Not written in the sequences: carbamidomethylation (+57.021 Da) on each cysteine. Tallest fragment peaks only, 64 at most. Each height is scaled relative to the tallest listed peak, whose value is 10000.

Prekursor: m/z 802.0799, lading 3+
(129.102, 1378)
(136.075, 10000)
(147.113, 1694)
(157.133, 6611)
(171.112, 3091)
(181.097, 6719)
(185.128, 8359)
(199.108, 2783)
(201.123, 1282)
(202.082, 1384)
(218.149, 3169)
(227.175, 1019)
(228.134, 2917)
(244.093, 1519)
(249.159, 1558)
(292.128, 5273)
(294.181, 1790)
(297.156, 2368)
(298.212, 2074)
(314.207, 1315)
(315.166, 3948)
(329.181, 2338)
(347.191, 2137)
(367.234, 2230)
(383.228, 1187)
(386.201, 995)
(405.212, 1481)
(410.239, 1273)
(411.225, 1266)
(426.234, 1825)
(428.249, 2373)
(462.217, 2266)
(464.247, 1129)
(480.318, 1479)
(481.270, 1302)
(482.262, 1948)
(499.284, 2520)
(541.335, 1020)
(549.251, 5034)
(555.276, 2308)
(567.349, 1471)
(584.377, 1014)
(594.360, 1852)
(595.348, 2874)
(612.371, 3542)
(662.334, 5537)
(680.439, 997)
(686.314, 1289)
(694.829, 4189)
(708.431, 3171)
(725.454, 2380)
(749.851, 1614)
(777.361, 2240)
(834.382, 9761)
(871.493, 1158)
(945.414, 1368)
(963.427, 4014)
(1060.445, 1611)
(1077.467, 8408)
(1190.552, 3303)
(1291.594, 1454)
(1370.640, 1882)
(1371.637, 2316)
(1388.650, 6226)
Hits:
1) ALLNSLIYQPTLNEGDLSDEAK [99%]
Modified residues: none | Calculated mass: 2403.2169 Da | Error: +0.4 ppm | Matched intensity: 90% | Bond coverage: 18 of 21 | Order taken from the database: A1-L2, N4-S5, Y8-Q9
Fragment ions:
147.11 y1
218.15 y2
347.19 y3
462.22 y4
549.25 y5
662.33 y6
777.36 y7
834.38 y8
963.43 y9
1077.47 y10
1190.55 y11
1291.59 y12
1388.65 y13
694.83 y13(2+)
185.13 b2
298.21 b3
499.28 b5
612.37 b6
725.45 b7
129.10 y1-18
201.12 y2-17
329.18 y3-18
945.41 y9-18
1060.45 y10-17
1370.64 y13-18
686.31 y13-17(2+)
749.85 y14-18(2+)
482.26 b5-17
594.36 b6-18
595.35 b6-17
708.43 b7-17
871.49 b8-17
157.13 a2
584.38 a6
171.11 int. PT-28
181.10 int. PT-18
199.11 int. PT
202.08 int. NS
227.18 int. LL
228.13 int. LN
244.09 int. NE
292.13 int. YQ
297.16 int. LNS-18
314.21 int. SLI
315.17 int. LNS
405.21 int. IYQ
426.23 int. PTLN
428.25 int. LLNS
555.28 int. PTLNE
136.08 immonium Y
1371.64 y13-18 M+1

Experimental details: Peptides were generated by digestion with trypsin. Spectra were acquired by HCD fragmentation; the instrument was Q Exactive.